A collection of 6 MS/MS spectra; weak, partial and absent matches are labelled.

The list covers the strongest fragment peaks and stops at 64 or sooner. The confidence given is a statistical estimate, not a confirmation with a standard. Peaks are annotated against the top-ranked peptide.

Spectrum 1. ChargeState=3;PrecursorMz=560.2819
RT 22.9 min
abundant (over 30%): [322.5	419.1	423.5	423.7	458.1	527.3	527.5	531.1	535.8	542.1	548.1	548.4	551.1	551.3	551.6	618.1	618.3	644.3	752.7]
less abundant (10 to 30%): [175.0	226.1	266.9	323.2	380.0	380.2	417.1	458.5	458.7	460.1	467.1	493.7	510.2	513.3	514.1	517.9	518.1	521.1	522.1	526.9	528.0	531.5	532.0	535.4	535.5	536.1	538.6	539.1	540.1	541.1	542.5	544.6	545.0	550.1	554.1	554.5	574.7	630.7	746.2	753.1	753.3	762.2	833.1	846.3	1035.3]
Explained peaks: none made
Possible identities: no reliable match

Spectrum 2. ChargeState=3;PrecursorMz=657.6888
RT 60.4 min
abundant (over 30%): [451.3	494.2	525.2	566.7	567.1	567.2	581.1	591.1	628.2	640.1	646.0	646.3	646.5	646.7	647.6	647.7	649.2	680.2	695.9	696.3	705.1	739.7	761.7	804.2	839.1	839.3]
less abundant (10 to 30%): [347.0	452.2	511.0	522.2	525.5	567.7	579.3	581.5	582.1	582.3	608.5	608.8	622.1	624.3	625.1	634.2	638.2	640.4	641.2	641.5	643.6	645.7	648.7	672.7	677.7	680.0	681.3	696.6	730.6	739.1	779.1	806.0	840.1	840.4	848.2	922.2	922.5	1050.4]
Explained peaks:
- y3+ +ATR, 347.0
- y4+ +F, 494.2
- y6+ +VS, 680.2
- y7+ +K[+114.0317], 922.5
- y9++ +PI, 567.2
- b5+, 839.3
- b7++ +PI, 525.2
- b8++ +K[+114.0317], 646.3
- b10++ +VS, 739.7
- a3+, 640.1
- y5+ or b2+, 581.1
- y12++ or b9++, 695.9
- y6+ M+1, 681.3
- b5+ M+1, 840.1
Possible identities:
1. [+304.2071]-EFSGNPIK[+114.0317]VSFATR [90%]
PTMs: a TMTpro tag on the N-terminus and glutarylation on K8
Molecular formula: C83[13C]7H140N20[15N]2O27
Mass error: +0.6 ppm
Matched intensity: 28%
Protein's organism: Homo sapiens
Order taken from the database: E1-N5, P6-I7, V9-S10, A12-R14

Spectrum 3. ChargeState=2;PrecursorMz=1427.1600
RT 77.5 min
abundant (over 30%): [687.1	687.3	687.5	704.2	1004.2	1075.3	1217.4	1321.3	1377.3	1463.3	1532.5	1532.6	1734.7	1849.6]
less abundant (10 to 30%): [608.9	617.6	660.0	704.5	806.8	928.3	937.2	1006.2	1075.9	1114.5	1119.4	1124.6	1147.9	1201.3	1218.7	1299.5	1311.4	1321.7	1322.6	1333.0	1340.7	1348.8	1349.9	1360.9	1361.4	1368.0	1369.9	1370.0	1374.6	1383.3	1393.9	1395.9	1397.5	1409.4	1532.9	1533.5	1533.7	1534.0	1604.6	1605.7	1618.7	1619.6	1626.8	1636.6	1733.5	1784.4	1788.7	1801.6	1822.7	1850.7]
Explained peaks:
- y7+, 687.3
- y10+ +AMD, 1004.2
- y11+ +D, 1119.4
- y13+ +AM, 1321.3
- y16+ +AED, 1636.6
- y19++ +K[+114.0317]RD, 1075.3
- y21++ +HD, 1201.3
- b3+ +[+304.2071]-FHD, 704.2
- b6+ +K[+114.0317]RD, 1217.4
- b9+ +AED, 1532.6
- b11+ +AM, 1734.7
- b12+ +D, 1849.6
- b17++, 1147.9
- y17-H2O+, 1733.5
- b4-H2O+, 928.3
- b12+ M+1, 1850.7
Possible identities:
1. [+304.2071]-FHDK[+114.0317]RDAEDAMDAMDGAVLDGR [40%]

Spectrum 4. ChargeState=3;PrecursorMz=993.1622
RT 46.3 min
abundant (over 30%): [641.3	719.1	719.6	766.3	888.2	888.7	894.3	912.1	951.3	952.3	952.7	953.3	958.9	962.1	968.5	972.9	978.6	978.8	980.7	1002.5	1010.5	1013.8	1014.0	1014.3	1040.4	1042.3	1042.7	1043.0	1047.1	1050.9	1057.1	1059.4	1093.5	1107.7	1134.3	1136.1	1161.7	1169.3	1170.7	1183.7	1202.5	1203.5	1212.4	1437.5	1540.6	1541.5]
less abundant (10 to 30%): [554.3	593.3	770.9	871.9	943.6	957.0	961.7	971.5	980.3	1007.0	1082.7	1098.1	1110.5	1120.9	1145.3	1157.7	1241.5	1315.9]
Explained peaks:
- y6+, 554.3
- y7+ +S, 641.3
- y11+, 953.3
- y12+ +G, 1010.5
- y16+, 1437.5
- y16++, 719.1
- y20++, 888.2
- y23++ +PPG, 1013.8
- y24++ +G, 1042.3
- b5+, 766.3
- b6+ +Q, 894.3
- b7+ +G, 951.3
- b10+ +PPG, 1202.5
- b14+, 1540.6
- b14++, 770.9
- b24++, 1212.4
- b25++ +G, 1241.5
- b7+ M+1, 952.3
- b10+ M+1, 1203.5
- b14+ M+1, 1541.5
Possible identities:
1. [+304.2071]-GFSGLQGPPGPPGSP[+15.9949]GEQGPSGASGPAGPR [35%]

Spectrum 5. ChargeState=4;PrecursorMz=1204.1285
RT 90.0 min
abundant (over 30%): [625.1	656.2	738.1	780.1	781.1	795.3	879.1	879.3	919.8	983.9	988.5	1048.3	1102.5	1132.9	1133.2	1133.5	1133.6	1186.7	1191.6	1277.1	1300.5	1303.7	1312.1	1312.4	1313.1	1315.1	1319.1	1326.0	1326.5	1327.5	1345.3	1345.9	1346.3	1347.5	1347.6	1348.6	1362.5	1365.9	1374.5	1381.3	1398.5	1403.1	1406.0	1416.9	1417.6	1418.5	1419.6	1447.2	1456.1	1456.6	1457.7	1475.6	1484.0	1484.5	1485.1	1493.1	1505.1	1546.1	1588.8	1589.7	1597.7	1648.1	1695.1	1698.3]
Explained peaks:
- y6+, 780.1
- y7+ +V, 879.3
- y20++, 1326.5
- y23++ +TSA, 1456.1
- y24++ +G, 1484.5
- y28++, 1698.3
- b8+, 988.5
- b11+ +IFV, 1347.6
- b13+ +AG, 1475.6
- b14+ +I, 1588.8
- b31++, 1695.1
- b11+ M+1, 1348.6
- b14+ M+1, 1589.7
Possible identities:
1. [+304.2071]-LAGGNDVGIFVAGIQEGTSAEQEGLQEGDQILK[+304.2071]VNTQDFR at M+1 [75%]

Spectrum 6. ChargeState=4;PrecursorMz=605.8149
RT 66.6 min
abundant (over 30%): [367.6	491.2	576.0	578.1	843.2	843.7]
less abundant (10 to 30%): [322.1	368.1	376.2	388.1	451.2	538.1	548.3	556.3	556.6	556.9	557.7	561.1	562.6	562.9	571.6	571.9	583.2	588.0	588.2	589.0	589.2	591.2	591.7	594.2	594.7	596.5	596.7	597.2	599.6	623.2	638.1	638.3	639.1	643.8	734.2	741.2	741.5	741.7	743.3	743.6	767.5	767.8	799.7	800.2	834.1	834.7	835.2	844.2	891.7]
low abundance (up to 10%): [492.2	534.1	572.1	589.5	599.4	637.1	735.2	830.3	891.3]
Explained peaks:
- y2+ +FR, 322.1
- y4+ +TD, 538.1
- y5+ +V, 637.1
- y6+ +P, 734.2
- y6++, 367.6
- y13++, 741.5
- b1+ +[+304.2071]-W, 491.2
- b2+ +F, 638.3
- b10++, 743.3
- b12++ +LS, 843.2
- b1+ M+1, 492.2
- y6+ M+1, 735.2
Possible identities:
1. [+304.2071]-WFN[+0.9840]GQPIHAELSPVTDFR at M+1 [75%]
2. [+304.2071]-WFNGQ[+0.9840]PIHAELSPVTDFR at M+1 [5%]

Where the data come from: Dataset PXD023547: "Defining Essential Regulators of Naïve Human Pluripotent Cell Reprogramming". Biological source: Homo sapiens. Sample details: material: pluripotent stem cell chromatin; extract: anti-PCGF3+5 chromatin immunoprecipitation (RIME). enzyme=trypsin. Data were collected with CID fragmentation on Orbitrap Fusion Lumos. The fragment scans are low resolution (about ±0.5 m/z).